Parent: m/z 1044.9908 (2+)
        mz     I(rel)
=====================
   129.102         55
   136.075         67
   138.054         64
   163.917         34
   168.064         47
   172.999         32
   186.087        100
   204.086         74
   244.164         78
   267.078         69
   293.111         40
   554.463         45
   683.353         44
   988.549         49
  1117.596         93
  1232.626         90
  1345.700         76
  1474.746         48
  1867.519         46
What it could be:
1. GQYCYELDETAVRPGYPK | probable, 90%
Formula: C93H137N23O30S
Mass error: +2.3 ppm
Explained intensity: 67%
From protein: Vitronectin (Vtn, P29788)
Taxon: Mus musculus
Measured neutral mass: 2087.967 Da
Stretches of unproven order: G1-Q2, Y3-Y5, T10-Y16, P17-K18
Peaks accounted for: y1-18 at 129.102, imm(Y) at 136.075, b2 at 186.087, y2 at 244.164, int YC at 267.078, int YE at 293.111, y9 at 988.549, y10 at 1117.596, y11 at 1232.626, y12 at 1345.700, y13 at 1474.746

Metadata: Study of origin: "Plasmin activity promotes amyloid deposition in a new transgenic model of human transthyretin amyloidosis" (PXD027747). Organism of origin: Mus musculus. The proteins underwent trypsin digestion. The mass spectrometer used was Q Exactive, with HCD as the fragmentation method.